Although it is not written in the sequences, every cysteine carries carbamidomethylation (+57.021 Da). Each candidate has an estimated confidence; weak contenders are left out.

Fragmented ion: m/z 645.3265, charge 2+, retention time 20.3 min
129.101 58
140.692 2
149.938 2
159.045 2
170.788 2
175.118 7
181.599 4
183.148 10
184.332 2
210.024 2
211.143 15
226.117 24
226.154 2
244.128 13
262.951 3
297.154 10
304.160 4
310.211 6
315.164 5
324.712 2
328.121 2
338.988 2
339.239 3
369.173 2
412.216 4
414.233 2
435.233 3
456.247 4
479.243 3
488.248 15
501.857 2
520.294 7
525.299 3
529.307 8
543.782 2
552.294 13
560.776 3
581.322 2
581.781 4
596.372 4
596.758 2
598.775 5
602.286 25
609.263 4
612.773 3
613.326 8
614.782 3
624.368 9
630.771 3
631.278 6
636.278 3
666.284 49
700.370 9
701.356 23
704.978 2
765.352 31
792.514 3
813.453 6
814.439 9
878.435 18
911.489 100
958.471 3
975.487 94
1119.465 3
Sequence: ADKPLVGTGM[+15.9949]ER 99%
PTMs: oxidation on M10
Chemical formula: C53H92N16O19S
Calculated monoisotopic mass: 1288.6445 Da
Intensity explained: 73%
Residues the ladder does not order: A1-D2, T8-M10
Peak assignments:
175.118	y1 +R
304.160	y2 +E
609.263	y5 +TGM[+15.9949]
666.284	y6 +G
765.352	y7 +V
878.435	y8 +L
975.487	y9 +P
488.248	y9++
552.294	y10++ +K
315.164	b3 +ADK
412.216	b4 +P
525.299	b5 +L
624.368	b6 +V
602.286	y6-CH4SO
701.356	y7-CH4SO
814.439	y8-CH4SO
911.489	y9-CH4SO
456.247	y9-CH4SO++
479.243	y9-H2O++
520.294	y10-CH4SO++
543.782	y10-NH3++
297.154	b3-H2O
596.372	a6
613.326	precursor-CH4SO++
183.148	int. PL-CO
211.143	int. PL
226.154	int. KP
244.128	int. DK
310.211	int. PLV
339.239	int. KPL

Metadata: The peptides come from proteins digested with trypsin. Fragment spectra were generated by HCD and measured on Orbitrap Fusion Lumos.